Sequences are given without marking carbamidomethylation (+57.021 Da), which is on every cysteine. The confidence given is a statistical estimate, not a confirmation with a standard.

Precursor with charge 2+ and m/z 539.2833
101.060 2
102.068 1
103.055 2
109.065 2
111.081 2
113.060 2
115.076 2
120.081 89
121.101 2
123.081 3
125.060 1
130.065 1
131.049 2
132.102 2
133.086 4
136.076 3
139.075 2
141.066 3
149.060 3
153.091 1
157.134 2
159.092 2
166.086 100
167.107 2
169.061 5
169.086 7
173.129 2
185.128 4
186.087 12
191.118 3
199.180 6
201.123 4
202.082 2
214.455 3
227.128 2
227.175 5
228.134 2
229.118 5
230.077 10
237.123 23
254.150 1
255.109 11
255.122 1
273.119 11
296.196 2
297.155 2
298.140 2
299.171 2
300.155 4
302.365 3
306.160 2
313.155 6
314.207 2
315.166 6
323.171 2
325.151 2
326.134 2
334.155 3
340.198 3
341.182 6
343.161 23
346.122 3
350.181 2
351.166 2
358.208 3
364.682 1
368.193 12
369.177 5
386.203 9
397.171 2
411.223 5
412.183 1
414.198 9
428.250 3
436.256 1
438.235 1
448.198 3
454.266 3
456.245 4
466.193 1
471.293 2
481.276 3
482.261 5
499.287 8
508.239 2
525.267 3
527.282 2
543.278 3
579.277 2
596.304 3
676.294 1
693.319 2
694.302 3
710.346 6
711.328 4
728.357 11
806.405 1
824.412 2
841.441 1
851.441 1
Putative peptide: ANSLINDLAF [99%]
Calculated mass: 1076.5502 Da
Explained intensity: 76%
Bonds covered: 7 of 9
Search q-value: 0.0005
Measured neutral mass: 1076.552 Da
Fragment assignments:
F immonium: 120.081
int LA-CO: 157.134
y(1): 166.086
b(2)-NH3: 169.061
int SL-CO: 173.129
int LA: 185.128
b(2): 186.087
int LI-CO: 199.180
int SL: 201.123
int NS: 202.082
int LI: 227.175
int IN: 228.134
int DL: 229.118
int ND: 230.077
y(2): 237.123
b(3)-H2O: 255.109
b(3): 273.119
int SLI-H2O: 296.196
int NSL-H2O: 297.155
int DLA: 300.155
int SLI: 314.207
int NSL: 315.166
int IND: 343.161
a(4): 358.208
b(4)-H2O: 368.193
b(4)-NH3: 369.177
b(4): 386.203
int NDLA: 414.198
int NSLI: 428.250
int LIND: 456.245
a(5): 471.293
b(5)-H2O: 481.276
b(5)-NH3: 482.261
b(5): 499.287
y(5): 579.277
b(6)-NH3: 596.304
b(7)-H2O: 710.346
b(7)-NH3: 711.328
b(7): 728.357
b(8)-NH3: 824.412
b(8): 841.441

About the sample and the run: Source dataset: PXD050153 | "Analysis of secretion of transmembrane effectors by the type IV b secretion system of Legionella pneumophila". The sample was taken from Legionella pneumophila. Peptides were produced with trypsin as the protease. The fragmentation method was HCD, and the measurements were made on Q Exactive.